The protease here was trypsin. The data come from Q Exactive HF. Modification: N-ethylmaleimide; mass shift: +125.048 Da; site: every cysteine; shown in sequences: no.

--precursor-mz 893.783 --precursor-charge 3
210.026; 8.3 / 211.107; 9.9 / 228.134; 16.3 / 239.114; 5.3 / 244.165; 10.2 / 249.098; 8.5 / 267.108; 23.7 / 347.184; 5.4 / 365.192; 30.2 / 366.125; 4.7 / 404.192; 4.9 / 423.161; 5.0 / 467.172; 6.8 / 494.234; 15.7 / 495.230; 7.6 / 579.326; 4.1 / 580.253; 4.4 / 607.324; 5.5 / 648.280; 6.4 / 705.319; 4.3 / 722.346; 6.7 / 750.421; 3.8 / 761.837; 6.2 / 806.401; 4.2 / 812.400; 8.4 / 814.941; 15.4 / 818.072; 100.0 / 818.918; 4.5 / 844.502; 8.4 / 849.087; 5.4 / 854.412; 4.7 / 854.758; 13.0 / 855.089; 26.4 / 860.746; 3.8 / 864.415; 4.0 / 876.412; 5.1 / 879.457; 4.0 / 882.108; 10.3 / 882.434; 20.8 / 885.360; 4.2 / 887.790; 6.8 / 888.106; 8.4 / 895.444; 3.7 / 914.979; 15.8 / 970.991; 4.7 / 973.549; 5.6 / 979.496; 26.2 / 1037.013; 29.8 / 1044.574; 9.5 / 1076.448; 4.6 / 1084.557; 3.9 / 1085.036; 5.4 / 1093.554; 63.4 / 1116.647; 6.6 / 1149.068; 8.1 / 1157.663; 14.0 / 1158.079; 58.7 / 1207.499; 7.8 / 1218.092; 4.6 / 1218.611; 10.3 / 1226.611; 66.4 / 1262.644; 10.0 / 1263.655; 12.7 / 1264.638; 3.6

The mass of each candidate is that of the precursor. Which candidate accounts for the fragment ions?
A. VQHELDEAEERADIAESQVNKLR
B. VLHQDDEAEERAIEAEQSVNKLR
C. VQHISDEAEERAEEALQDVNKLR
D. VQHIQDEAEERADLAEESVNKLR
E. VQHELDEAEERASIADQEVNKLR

A. Matched b and y ions by option: 20 for A, 3 for B, 4 for C, 4 for D and 14 for E.

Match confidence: almost certain
Identified fragments: 211.107 b(2)-NH3; 228.134 b(2); 239.114 int. HE-CO; 249.098 int. HE-H2O; 267.108 int. HE; 347.184 b(3)-H2O; 365.192 b(3); 494.234 b(4); 579.326 y(10)++; 607.324 b(5); 705.319 b(6)-NH3; 722.346 b(6); 750.421 y(13)++; 761.837 b(13)++; 814.941 y(14)++; 818.072 y(21)+++; 844.502 y(7); 879.457 y(15)++; 887.790 p-H2O+++; 888.106 p-NH3+++; 914.979 y(16)++; 970.991 y(17)-NH3++; 973.549 y(8); 979.496 y(17)++; 1037.013 y(18)++; 1044.574 y(9); 1084.557 y(19)-H2O++; 1085.036 y(19)-NH3++; 1093.554 y(19)++; 1149.068 y(20)-H2O++; 1157.663 y(10); 1158.079 y(20)++; 1218.092 y(21)-NH3++; 1226.611 y(21)++